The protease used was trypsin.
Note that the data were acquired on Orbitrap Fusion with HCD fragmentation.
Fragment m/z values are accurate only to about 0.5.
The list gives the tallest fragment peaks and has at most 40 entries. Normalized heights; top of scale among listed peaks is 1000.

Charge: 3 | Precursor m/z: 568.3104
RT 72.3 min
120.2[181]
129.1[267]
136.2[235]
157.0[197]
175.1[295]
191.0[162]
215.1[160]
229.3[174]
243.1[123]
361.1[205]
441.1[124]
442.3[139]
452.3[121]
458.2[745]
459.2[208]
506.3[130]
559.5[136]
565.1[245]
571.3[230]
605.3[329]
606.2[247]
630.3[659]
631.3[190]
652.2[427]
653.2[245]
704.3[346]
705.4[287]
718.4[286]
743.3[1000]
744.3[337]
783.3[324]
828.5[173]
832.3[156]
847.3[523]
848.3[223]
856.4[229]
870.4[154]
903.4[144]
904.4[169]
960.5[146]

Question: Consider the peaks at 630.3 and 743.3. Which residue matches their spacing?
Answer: Difference 113.0, in line with leucine or isoleucine (L/I) (residue mass 113.1).

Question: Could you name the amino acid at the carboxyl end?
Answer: R (arginine).

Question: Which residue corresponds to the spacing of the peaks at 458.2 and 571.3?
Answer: Gap 113.1: leucine or isoleucine (L/I), residue mass 113.1.

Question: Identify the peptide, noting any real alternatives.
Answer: RLATMGLIEM[Oxidation]IPWR - 0.99

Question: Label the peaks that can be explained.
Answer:
| m/z | ion |
|---|---|
| 175.1 | y1 +R |
| 361.1 | y2 +W |
| 458.2 | y3 +P |
| 571.3 | y4 +I |
| 718.4 | y5 +M[Oxidation] |
| 847.3 | y6 +E |
| 960.5 | y7 +I |
| 442.3 | b4 |
| 630.3 | b6 +MG |
| 743.3 | b7 +L |
| 856.4 | b8 +I |
| 157.0 | y1-H2O |
| 441.1 | y3-NH3 |
| 129.1 | a1 |
| 459.2 | y3+i |
| 744.3 | b7+i |
| 848.3 | y6+i |